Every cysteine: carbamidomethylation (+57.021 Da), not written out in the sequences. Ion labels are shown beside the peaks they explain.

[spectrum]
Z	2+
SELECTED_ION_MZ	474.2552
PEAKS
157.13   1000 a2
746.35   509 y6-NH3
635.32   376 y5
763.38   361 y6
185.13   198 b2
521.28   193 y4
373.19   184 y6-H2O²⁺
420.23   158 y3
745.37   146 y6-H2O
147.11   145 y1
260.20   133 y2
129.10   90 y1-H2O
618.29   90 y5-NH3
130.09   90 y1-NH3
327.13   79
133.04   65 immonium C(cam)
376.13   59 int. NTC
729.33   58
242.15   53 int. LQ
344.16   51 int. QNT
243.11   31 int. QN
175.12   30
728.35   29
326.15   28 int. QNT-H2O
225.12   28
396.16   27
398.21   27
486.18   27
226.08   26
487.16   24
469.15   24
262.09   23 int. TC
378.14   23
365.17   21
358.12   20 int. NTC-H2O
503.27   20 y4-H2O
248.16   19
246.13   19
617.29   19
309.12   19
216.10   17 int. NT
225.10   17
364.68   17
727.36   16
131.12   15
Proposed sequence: ALQNTCLK
Match confidence: 99%
PTMs: only the fixed ones
Error: +5.5 ppm
Intensity explained: 88%
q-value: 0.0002

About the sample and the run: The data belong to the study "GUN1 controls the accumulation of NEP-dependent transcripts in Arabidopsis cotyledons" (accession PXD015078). Sample source (organism): Arabidopsis thaliana. Enzyme used for proteolysis: trypsin. Spectra were acquired on Q Exactive.